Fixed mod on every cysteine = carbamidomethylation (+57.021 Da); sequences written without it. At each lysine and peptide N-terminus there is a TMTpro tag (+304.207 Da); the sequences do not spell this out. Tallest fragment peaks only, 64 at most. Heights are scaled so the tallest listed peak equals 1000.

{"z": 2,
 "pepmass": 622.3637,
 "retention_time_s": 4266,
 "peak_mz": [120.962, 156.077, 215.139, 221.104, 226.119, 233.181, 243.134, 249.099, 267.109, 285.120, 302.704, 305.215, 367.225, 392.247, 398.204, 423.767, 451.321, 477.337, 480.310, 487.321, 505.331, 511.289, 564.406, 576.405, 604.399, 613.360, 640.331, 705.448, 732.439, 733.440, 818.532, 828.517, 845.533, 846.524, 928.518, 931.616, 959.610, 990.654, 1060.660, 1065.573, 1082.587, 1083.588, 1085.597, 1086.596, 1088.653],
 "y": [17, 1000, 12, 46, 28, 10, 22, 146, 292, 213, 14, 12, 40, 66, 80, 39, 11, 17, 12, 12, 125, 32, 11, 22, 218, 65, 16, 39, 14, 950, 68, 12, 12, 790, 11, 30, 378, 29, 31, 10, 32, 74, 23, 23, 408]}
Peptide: SLVEIIEH
Match confidence: 0.99
Mods: only the fixed ones
Formula: C50[13C]7H95N11[15N]2O17
Calculated mass: 1242.7144 Da
Intensity explained: 89%
Bonds covered: 7 of 7
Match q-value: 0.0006
Protein: Splicing factor 3B subunit 1 (Sf3b1, Q99NB9)
Species: Mus musculus
Precursor neutral mass: 1242.713 Da
Cleavage: one end was not made by the enzyme
Residues the ladder does not order: none
Identified fragments: 156.077: y1; 215.139: int EI-CO; 243.134: int EI; 267.109: y2-H2O; 285.120: y2; 305.215: tag ion; 392.247: b1; 398.204: y3; 477.337: a2; 487.321: b2-H2O; 505.331: b2; 511.289: y4; 576.405: a3; 604.399: b3; 613.360: prec-H2O++; 640.331: y5; 705.448: a4; 733.440: b4; 818.532: a5; 828.517: b5-H2O; 846.524: b5; 931.616: a6; 959.610: b6; 1060.660: a7; 1088.653: b7

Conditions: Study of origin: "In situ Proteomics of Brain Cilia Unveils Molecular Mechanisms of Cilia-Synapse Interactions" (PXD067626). The analysed material came from Mus musculus. Sample conditions: extract: streptavidin-enriched biotinylated proteins; fraction: fraction 3. Digestion of the proteins employed trypsin. Fragmented using HCD.